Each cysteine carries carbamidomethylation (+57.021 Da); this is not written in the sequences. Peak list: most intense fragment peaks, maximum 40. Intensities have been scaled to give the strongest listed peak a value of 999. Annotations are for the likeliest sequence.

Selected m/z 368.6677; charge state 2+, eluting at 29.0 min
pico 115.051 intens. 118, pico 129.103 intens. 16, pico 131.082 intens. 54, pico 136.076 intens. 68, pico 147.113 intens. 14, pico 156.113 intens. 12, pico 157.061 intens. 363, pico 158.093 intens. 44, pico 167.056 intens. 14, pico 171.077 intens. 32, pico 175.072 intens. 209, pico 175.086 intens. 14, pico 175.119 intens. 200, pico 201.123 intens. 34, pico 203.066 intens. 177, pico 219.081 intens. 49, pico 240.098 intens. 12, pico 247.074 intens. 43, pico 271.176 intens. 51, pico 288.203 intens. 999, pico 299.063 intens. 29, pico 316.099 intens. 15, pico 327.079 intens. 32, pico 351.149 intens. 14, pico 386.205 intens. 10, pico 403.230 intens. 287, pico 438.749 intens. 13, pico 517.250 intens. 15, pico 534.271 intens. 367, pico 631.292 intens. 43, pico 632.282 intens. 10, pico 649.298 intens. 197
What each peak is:
* 175.119 = y1 +R
* 288.203 = y2 +L
* 403.230 = y3 +D
* 534.271 = y4 +M
* 649.298 = y5 +D
* 203.066 = b2 +SD
* 158.093 = y1-NH3
* 271.176 = y2-NH3
* 386.205 = y3-NH3
* 517.250 = y4-NH3
* 631.292 = y5-H2O
* 316.099 = b3-H2O
* 175.072 = a2
* 219.081 = internal DM-CO
* 247.074 = internal DM
Peptide candidates: {"SDMDLR": 0.99}
Mods: none
Formula: C28H49N9O12S
Mass error: -1.8 ppm
Backbone bonds with an ion: 5 of 5
Measured neutral mass: 735.321 Da
Order taken from the database: none

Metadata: The biological material was derived from Homo sapiens. The protease used was trypsin. The experiment used HCD for fragmentation.